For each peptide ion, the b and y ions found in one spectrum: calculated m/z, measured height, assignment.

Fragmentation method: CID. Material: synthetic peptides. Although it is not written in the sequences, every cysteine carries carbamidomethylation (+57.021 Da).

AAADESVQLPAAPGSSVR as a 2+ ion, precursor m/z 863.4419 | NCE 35
(274.187) 2 y2
(329.146) 8 b4
(361.219) 7 y3
(448.251) 4 y4
(458.188) 13 b5
(505.273) 9 y5
(545.220) 11 b6
(591.336) 4 y12(2+)
(602.326) 539 y6
(644.289) 44 b7
(673.363) 97 y7
(699.373) 16 y14(2+)
(744.400) 24 y8
(772.347) 101 b8
(792.405) 9 y16(2+)
(827.923) 4 y17(2+)
(841.453) 1000 y9
(885.431) 368 b9
(954.537) 180 y10
(982.484) 13 b10
(1053.521) 61 b11
(1082.595) 165 y11
(1124.558) 335 b12
(1181.664) 31 y12
(1221.611) 3 b13
(1268.696) 26 y13
(1278.632) 4 b14
(1365.664) 9 b15
(1397.738) 6 y14
(1452.697) 3 b16
(1512.765) 2 y15
(1551.765) 9 b17
(1583.802) 1 y16

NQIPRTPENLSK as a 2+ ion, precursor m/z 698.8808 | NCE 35
(234.145) 111 y2
(243.109) 256 b2
(344.187) 2 y6(2+)
(347.229) 49 y3
(356.193) 228 b3
(394.711) 2 y7(2+)
(404.227) 6 b7(2+)
(453.246) 9 b4
(461.272) 163 y4
(472.762) 16 y8(2+)
(521.288) 111 y9(2+)
(525.770) 50 b9(2+)
(577.830) 166 y10(2+)
(582.312) 95 b10(2+)
(609.347) 92 b5
(625.828) 47 b11(2+)
(641.859) 102 y11(2+)
(687.367) 118 y6
(710.394) 101 b6
(788.415) 45 y7
(807.447) 4 b7
(936.490) 232 b8
(944.516) 23 y8
(1041.569) 1000 y9
(1050.533) 142 b9
(1154.653) 129 y10
(1163.617) 322 b10
(1250.649) 208 b11

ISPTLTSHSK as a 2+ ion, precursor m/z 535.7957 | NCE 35
(201.123) 21 b2
(234.145) 7 y2
(280.145) 1 y5(2+)
(298.176) 1 b3
(336.687) 1 y6(2+)
(371.204) 5 y3
(387.211) 2 y7(2+)
(399.224) 6 b4
(419.227) 1 b8(2+)
(435.738) 1000 y8(2+)
(458.236) 15 y4
(462.743) 1 b9(2+)
(479.254) 112 y9(2+)
(512.308) 14 b5
(559.283) 37 y5
(613.356) 5 b6
(672.367) 31 y6
(700.388) 1 b7
(773.415) 18 y7
(837.446) 11 b8
(870.468) 128 y8
(924.479) 4 b9
(957.500) 6 y9

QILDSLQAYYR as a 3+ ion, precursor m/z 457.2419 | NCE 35
(175.119) 41 y1
(242.150) 72 b2
(251.126) 14 y3(2+)
(338.182) 10 y2
(350.674) 72 y5(2+)
(355.234) 25 b3
(407.216) 17 y6(2+)
(450.732) 364 y7(2+)
(470.261) 10 b4
(501.246) 19 y3
(508.246) 42 y8(2+)
(557.293) 17 b5
(564.788) 1000 y9(2+)
(572.283) 22 y4
(621.330) 115 y10(2+)
(670.377) 86 b6
(700.341) 23 y5
(798.436) 5 b7
(813.425) 3 y6
(869.473) 3 b8
(900.457) 4 y7
(1032.536) 1 b9
(1128.568) 3 y9

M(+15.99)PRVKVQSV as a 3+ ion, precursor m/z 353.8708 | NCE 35
(118.086) 78 y1
(201.102) 5 b3(2+)
(205.118) 87 y2
(245.095) 2 b2
(250.636) 5 b4(2+)
(314.684) 296 b5(2+)
(330.208) 28 y6(2+)
(364.218) 10 b6(2+)
(401.197) 7 b3
(408.259) 26 y7(2+)
(428.247) 120 b7(2+)
(432.245) 16 y4
(456.785) 155 y8(2+)
(471.763) 1000 b8(2+)
(500.265) 17 b4
(560.340) 7 y5
(659.409) 1 y6
(727.428) 1 b6

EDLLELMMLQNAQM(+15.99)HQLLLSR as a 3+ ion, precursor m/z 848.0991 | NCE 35
(245.077) 18 b2
(262.151) 25 y2
(301.205) 8 y5(2+)
(358.161) 69 b3
(365.235) 18 y6(2+)
(375.235) 47 y3
(433.764) 15 y7(2+)
(471.245) 52 b4
(488.319) 68 y4
(507.282) 43 y8(2+)
(571.311) 73 y9(2+)
(600.288) 98 b5
(601.403) 66 y5
(606.830) 153 y10(2+)
(663.851) 435 y11(2+)
(713.372) 178 b6
(727.880) 392 y12(2+)
(729.462) 106 y6
(784.422) 528 y13(2+)
(844.412) 2 b7
(866.521) 45 y7
(907.418) 56 b15(2+)
(915.463) 969 y15(2+)
(972.005) 999 y16(2+)
(975.453) 120 b8
(1013.556) 50 y8
(1027.989) 150 b17(2+)
(1036.526) 1000 y17(2+)
(1084.531) 116 b18(2+)
(1088.537) 134 b9
(1093.068) 362 y18(2+)
(1141.073) 65 b19(2+)
(1141.615) 87 y9
(1149.610) 136 y19(2+)
(1184.589) 38 b20(2+)
(1212.652) 28 y10
(1216.595) 48 b10
(1326.695) 18 y11
(1330.638) 23 b11
(1401.675) 50 b12
(1454.753) 8 y12
(1529.734) 8 b13
(1567.837) 2 y13
(1676.769) 4 b14
(1698.878) 1 y14

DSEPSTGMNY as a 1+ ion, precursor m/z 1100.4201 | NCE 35
(332.109) 1 b3
(427.165) 4 y3
(429.162) 3 b4
(484.186) 9 y4
(516.194) 3 b5
(585.234) 76 y5
(617.241) 25 b6
(672.266) 15 y6
(674.263) 26 b7
(769.319) 1000 y7
(805.303) 182 b8
(898.361) 57 y8
(919.346) 151 b9
(985.393) 8 y9

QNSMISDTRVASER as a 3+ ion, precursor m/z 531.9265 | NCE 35
(175.119) 44 y1
(196.100) 1 y3(2+)
(243.109) 15 b2
(281.153) 4 y5(2+)
(304.162) 8 y2
(330.141) 12 b3
(359.204) 20 y6(2+)
(391.194) 27 y3
(409.728) 1000 y7(2+)
(461.181) 18 b4
(462.231) 49 y4
(467.241) 104 y8(2+)
(510.757) 509 y9(2+)
(517.240) 27 b9(2+)
(561.299) 34 y5
(567.299) 330 y10(2+)
(574.265) 11 b5
(602.293) 9 b11(2+)
(632.819) 83 y11(2+)
(645.809) 10 b12(2+)
(661.297) 9 b6
(676.335) 290 y12(2+)
(710.330) 12 b13(2+)
(717.400) 6 y6
(733.357) 39 y13(2+)
(776.324) 55 b7
(818.448) 4 y7
(877.372) 5 b8
(933.475) 3 y8

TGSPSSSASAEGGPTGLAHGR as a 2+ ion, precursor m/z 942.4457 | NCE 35
(343.161) 1 b4
(369.199) 116 y3
(430.193) 14 b5
(440.236) 145 y4
(517.225) 20 b6
(526.268) 7 y11(2+)
(553.320) 41 y5
(561.786) 3 y12(2+)
(604.257) 21 b7
(605.302) 4 y13(2+)
(610.342) 154 y6
(675.294) 32 b8
(684.337) 49 y15(2+)
(711.390) 16 y7
(727.853) 80 y16(2+)
(762.326) 45 b9
(771.369) 27 y17(2+)
(808.442) 219 y8
(819.895) 1000 y18(2+)
(833.364) 48 b10
(855.390) 32 b20(2+)
(865.464) 263 y9
(891.922) 76 y20(2+)
(922.485) 778 y10
(962.406) 56 b11
(1019.428) 38 b12
(1051.528) 352 y11
(1076.449) 32 b13
(1122.565) 248 y12
(1173.502) 4 b14
(1209.597) 415 y13
(1274.550) 17 b15
(1280.634) 192 y14
(1331.571) 12 b16
(1367.666) 164 y15
(1444.655) 51 b17
(1454.698) 85 y16
(1515.692) 39 b18
(1541.730) 38 y17
(1638.783) 11 y18
(1652.751) 176 b19
(1709.773) 37 b20

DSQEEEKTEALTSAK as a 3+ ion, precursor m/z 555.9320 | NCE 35
(153.095) 1 y3(2+)
(203.066) 68 b2
(218.150) 21 y2
(260.160) 24 y5(2+)
(295.679) 47 y6(2+)
(305.182) 101 y3
(331.125) 34 b3
(360.200) 28 y7(2+)
(406.230) 415 y4
(410.724) 72 y8(2+)
(423.677) 44 b7(2+)
(460.167) 133 b4
(474.772) 224 y9(2+)
(519.314) 449 y5
(538.723) 616 b9(2+)
(539.293) 365 y10(2+)
(574.241) 324 b10(2+)
(589.210) 52 b5
(590.351) 1000 y6
(603.814) 294 y11(2+)
(630.783) 218 b11(2+)
(668.336) 901 y12(2+)
(681.307) 71 b12(2+)
(718.253) 119 b6
(719.393) 238 y7
(724.823) 155 b13(2+)
(732.365) 626 y13(2+)
(760.342) 17 b14(2+)
(775.881) 20 y14(2+)
(820.441) 96 y8
(846.348) 66 b7
(947.395) 49 b8
(948.536) 50 y9
(1076.438) 24 b9
(1077.579) 17 y10
(1147.475) 33 b10
(1260.559) 3 b11
(1335.664) 1 y12

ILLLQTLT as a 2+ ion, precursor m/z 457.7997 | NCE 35
(227.175) 1000 b2
(233.150) 28 y2
(334.197) 162 y3
(340.259) 409 b3
(453.344) 5 b4
(462.256) 6 y4
(575.340) 162 y5
(581.402) 621 b5
(682.450) 69 b6
(688.424) 876 y6
(795.534) 142 b7
(801.508) 58 y7

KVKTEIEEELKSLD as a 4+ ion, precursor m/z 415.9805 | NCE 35
(119.427) 1 b3(3+)
(134.045) 85 y1
(153.109) 2 b4(3+)
(196.123) 1 b5(3+)
(228.171) 6 b2
(229.160) 6 b4(2+)
(247.129) 8 y2
(276.832) 3 b7(3+)
(288.174) 42 y5(2+)
(293.682) 5 b5(2+)
(319.847) 5 b8(3+)
(334.161) 16 y3
(350.224) 30 b6(2+)
(352.695) 19 y6(2+)
(356.266) 23 b3
(362.861) 51 b9(3+)
(400.555) 47 b10(3+)
(443.254) 17 b11(3+)
(457.313) 5 b4
(462.256) 128 y4
(472.264) 13 b12(3+)
(478.584) 4 y12(3+)
(479.266) 179 b8(2+)
(509.959) 1000 b13(3+)
(538.280) 3 y9(2+)
(543.787) 187 b9(2+)
(575.340) 87 y5
(586.356) 9 b5
(600.330) 63 b10(2+)
(653.325) 1 y11(2+)
(664.377) 31 b11(2+)
(699.440) 12 b6
(704.383) 7 y6
(707.893) 13 b12(2+)
(717.372) 14 y12(2+)
(828.483) 1 b7
(957.525) 1 b8
(1199.652) 1 b10

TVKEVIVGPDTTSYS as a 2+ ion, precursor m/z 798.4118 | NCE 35
(269.113) 19 y2
(329.218) 7 b3
(356.145) 7 y3
(385.245) 4 b7(2+)
(457.193) 10 y4
(458.261) 30 b4
(462.282) 1 b9(2+)
(557.329) 167 b5
(558.241) 55 y5
(570.319) 60 b11(2+)
(664.359) 13 b13(2+)
(670.413) 347 b6
(673.268) 12 y6
(698.354) 74 y13(2+)
(745.891) 92 b14(2+)
(747.888) 7 y14(2+)
(769.482) 904 b7
(770.320) 440 y7
(826.503) 91 b8
(827.342) 1000 y8
(923.556) 7 b9
(926.410) 509 y9
(1038.583) 37 b10
(1039.494) 289 y10
(1138.563) 13 y11
(1139.631) 28 b11
(1240.678) 50 b12
(1267.605) 24 y12
(1327.710) 59 b13
(1395.700) 33 y13
(1490.774) 1 b14